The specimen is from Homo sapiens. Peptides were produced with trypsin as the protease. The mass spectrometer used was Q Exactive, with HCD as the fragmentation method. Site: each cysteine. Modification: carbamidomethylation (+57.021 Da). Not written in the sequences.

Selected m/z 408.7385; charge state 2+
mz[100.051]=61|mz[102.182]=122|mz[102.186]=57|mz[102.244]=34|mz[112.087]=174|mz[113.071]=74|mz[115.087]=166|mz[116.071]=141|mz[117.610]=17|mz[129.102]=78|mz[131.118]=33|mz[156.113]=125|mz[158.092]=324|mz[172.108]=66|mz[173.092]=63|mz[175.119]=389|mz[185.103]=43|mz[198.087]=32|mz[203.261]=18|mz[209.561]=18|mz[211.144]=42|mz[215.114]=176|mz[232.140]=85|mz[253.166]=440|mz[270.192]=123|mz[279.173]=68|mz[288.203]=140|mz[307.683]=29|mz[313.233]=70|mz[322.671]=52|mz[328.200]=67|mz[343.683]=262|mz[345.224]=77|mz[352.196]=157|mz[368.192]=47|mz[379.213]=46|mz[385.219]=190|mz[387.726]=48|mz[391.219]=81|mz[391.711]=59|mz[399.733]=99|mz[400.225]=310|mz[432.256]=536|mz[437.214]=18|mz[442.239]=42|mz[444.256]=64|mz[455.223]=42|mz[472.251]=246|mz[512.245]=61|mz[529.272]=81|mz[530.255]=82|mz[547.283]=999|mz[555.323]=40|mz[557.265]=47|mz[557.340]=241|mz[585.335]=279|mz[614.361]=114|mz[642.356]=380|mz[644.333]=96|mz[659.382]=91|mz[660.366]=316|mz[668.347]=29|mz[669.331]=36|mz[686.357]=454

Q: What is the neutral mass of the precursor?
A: A neutral mass of 815.462 Da follows from (m/z − 1.00728) × 2.

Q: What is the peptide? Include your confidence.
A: LRDSLGR (prob. 0.99)

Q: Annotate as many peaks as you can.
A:
112.087	imm. R-NH3
158.092	y1-NH3
175.119	y1
215.114	y2-NH3
232.140	y2
253.166	b2-NH3
270.192	b2
328.200	y3-NH3
343.683	y6-NH3^2
345.224	y3
352.196	y6^2
368.192	b3-NH3
385.219	b3
399.733	precursor-H2O^2
400.225	precursor-NH3^2
432.256	y4
444.256	a4
455.223	b4-NH3
472.251	b4
529.272	y5-H2O
530.255	y5-NH3
547.283	y5
557.340	a5
585.335	b5
614.361	a6
642.356	b6
686.357	y6-NH3

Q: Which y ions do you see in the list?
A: y1, y2, y3, y4, y5 and y6.

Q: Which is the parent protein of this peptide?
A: Complex I assembly factor ACAD9, mitochondrial (ACAD9, Q9H845), residues 471 to 477.

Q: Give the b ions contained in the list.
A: b2, b3, b4, b5 and b6.

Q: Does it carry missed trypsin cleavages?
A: 1, namely after R2.